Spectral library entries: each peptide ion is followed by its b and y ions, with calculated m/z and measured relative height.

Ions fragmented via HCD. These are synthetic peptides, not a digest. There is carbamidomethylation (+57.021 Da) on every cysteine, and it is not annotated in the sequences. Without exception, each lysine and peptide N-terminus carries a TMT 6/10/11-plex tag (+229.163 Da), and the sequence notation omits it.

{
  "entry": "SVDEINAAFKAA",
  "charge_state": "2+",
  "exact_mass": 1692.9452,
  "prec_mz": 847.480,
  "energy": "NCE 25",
  "peakList": {"317.202": [12, "b(1)"], "416.271": [17, "b(2)"], "518.350": [17, "y(3)"], "531.298": [81, "b(3)"], "660.340": [23, "b(4)"], "665.418": [19, "y(4)"], "736.456": [15, "y(5)"], "767.438": [98, "b(10)(2+)"], "773.424": [23, "b(5)"], "802.956": [100, "b(11)(2+)"], "807.493": [11, "y(6)"], "887.467": [12, "b(6)"], "921.536": [21, "y(7)"], "958.504": [13, "b(7)"], "1029.541": [11, "b(8)"], "1034.620": [12, "y(8)"], "1163.662": [40, "y(9)"], "1176.610": [8, "b(9)"], "1278.689": [9, "y(10)"], "1377.758": [6, "y(11)"]}
}

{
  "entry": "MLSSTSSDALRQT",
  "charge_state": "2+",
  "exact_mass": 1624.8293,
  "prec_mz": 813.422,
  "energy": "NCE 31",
  "peakList": {"120.066": [5, "y(1)"], "248.124": [6, "y(2)"], "361.211": [62, "b(1)"], "404.225": [6, "y(3)"], "474.295": [38, "b(2)"], "517.309": [6, "y(4)"], "561.327": [20, "b(3)"], "588.346": [100, "y(5)"], "648.359": [14, "b(4)"], "689.864": [61, "b(11)(2+)"], "749.406": [17, "b(5)"], "753.893": [71, "b(12)(2+)"], "790.405": [6, "y(7)"], "836.439": [7, "b(6)"], "877.437": [6, "y(8)"], "923.471": [5, "b(7)"], "978.485": [7, "y(9)"], "1038.497": [54, "b(8)"], "1065.517": [11, "y(10)"], "1109.535": [17, "b(9)"], "1152.549": [27, "y(11)"], "1222.619": [9, "b(10)"], "1265.633": [30, "y(12)"]}
}

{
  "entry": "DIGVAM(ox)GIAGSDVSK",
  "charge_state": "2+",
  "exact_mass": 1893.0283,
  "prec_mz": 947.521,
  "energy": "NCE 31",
  "peakList": {"345.197": [90, "b(1)"], "376.276": [49, "y(1)"], "458.281": [60, "b(2)"], "463.308": [56, "y(2)"], "515.303": [57, "b(3)"], "562.376": [96, "y(3)"], "614.371": [100, "b(4)"], "677.403": [19, "y(4)"], "685.408": [67, "b(5)"], "764.435": [17, "y(5)"], "775.427": [2, "y(14)(2+)"], "821.457": [56, "y(6)"], "832.444": [20, "b(6)"], "889.465": [15, "b(7)"], "892.494": [74, "y(7)"], "1002.549": [20, "b(8)"], "1005.578": [9, "y(8)"], "1062.599": [35, "y(9)"], "1073.586": [9, "b(9)"], "1130.608": [3, "b(10)"], "1209.635": [5, "y(10)"], "1280.672": [11, "y(11)"], "1332.667": [8, "b(12)"], "1436.762": [6, "y(13)"], "1549.846": [3, "y(14)"]}
}

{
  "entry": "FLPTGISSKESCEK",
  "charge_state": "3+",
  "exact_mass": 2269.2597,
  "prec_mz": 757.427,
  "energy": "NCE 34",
  "peakList": {"376.276": [21, "y(1)"], "377.239": [100, "b(1)"], "490.323": [88, "b(2)"], "505.318": [6, "y(2)"], "587.375": [2, "b(3)"], "619.844": [6, "y(6)(2+)"], "663.360": [9, "y(7)(2+)"], "665.349": [5, "y(3)"], "688.423": [3, "b(4)"], "695.429": [7, "b(9)(2+)"], "706.876": [19, "y(8)(2+)"], "745.445": [8, "b(5)"], "752.381": [19, "y(4)"], "759.950": [12, "b(10)(2+)"], "763.418": [4, "y(9)(2+)"], "791.929": [11, "y(10)(2+)"], "803.466": [3, "b(11)(2+)"], "842.453": [10, "y(11)(2+)"], "858.529": [4, "b(6)"], "881.424": [10, "y(5)"], "883.482": [2, "b(12)(2+)"], "890.979": [96, "y(12)(2+)"], "945.561": [2, "b(7)"], "947.521": [22, "y(13)(2+)"], "948.003": [23, "b(13)(2+)"], "1412.746": [3, "y(8)"]}
}

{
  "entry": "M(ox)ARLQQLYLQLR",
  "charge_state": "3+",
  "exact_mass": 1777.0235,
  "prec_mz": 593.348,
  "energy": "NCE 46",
  "peakList": {"175.119": [100, "y(1)"], "288.203": [16, "y(2)"], "377.206": [6, "b(1)"], "416.262": [20, "y(3)"], "423.247": [3, "b(5)(2+)"], "448.243": [4, "b(2)"], "467.279": [1, "y(7)(2+)"], "487.276": [11, "b(6)(2+)"], "529.346": [42, "y(4)"], "543.818": [6, "b(7)(2+)"], "625.350": [5, "b(8)(2+)"], "665.901": [6, "y(10)(2+)"], "692.409": [63, "y(5)"], "701.420": [49, "y(11)(2+)"], "802.463": [2, "b(11)(2+)"], "805.493": [43, "y(6)"], "845.486": [3, "b(5)"], "933.552": [30, "y(7)"], "1061.610": [24, "y(8)"], "1086.629": [3, "b(7)"], "1174.694": [22, "y(9)"]}
}

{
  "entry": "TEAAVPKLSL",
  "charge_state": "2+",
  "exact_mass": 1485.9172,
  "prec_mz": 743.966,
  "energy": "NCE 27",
  "peakList": {"331.218": [20, "b(1)"], "332.218": [2, "y(3)"], "460.260": [33, "b(2)"], "531.298": [18, "b(3)"], "578.361": [29, "b(7)(2+)"], "578.861": [7, "y(9)(2+)"], "602.335": [28, "b(4)"], "634.903": [70, "b(8)(2+)"], "678.419": [53, "b(9)(2+)"], "701.403": [88, "b(5)"], "786.529": [100, "y(5)"], "885.597": [12, "y(6)"], "956.634": [11, "y(7)"], "1027.671": [15, "y(8)"], "1156.714": [9, "y(9)"]}
}